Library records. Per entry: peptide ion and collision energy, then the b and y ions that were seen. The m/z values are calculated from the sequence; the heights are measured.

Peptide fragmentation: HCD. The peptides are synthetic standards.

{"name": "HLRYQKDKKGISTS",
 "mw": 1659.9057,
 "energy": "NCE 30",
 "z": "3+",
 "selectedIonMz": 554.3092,
 "ions": [[106.0499, 23, "y1"], [207.0975, 50, "y2"], [251.1503, 25, "b2"], [413.7378, 51, "b6(2+)"], [471.2512, 97, "b7(2+)"], [535.2987, 26, "b8(2+)"], [599.3462, 18, "b9(2+)"], [684.3989, 99, "b11(2+)"], [705.8886, 53, "y12(2+)"], [720.4250, 30, "y7"], [727.9150, 68, "b12(2+)"], [762.4307, 100, "y13(2+)"], [778.4388, 48, "b13(2+)"], [835.4520, 21, "y8"]]}

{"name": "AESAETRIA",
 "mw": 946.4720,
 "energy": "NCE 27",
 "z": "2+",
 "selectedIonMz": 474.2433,
 "ions": [[201.0870, 43, "b2"], [203.1390, 2, "y2"], [288.1190, 9, "b3"], [295.1689, 1, "y5(2+)"], [330.6874, 1, "y6(2+)"], [359.1561, 1, "b4"], [359.2401, 3, "y3"], [373.1774, 3, "b7(2+)"], [374.2034, 3, "y7(2+)"], [429.7194, 2, "b8(2+)"], [438.7247, 1, "y8(2+)"], [460.2878, 19, "y4"], [488.1987, 1, "b5"], [589.3304, 28, "y5"], [660.3675, 21, "y6"], [745.3475, 4, "b7"], [747.3995, 100, "y7"], [858.4316, 3, "b8"], [876.4421, 2, "y8"]]}

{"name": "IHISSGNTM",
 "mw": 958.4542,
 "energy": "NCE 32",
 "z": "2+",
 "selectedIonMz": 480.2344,
 "ions": [[150.0583, 80, "y1"], [251.1060, 34, "y2"], [251.1503, 100, "b2"], [355.1850, 3, "b7(2+)"], [364.2343, 47, "b3"], [405.7089, 6, "b8(2+)"], [451.2664, 17, "b4"], [538.2984, 11, "b5"], [595.3198, 24, "b6"], [709.3628, 67, "b7"], [810.4105, 18, "b8"]]}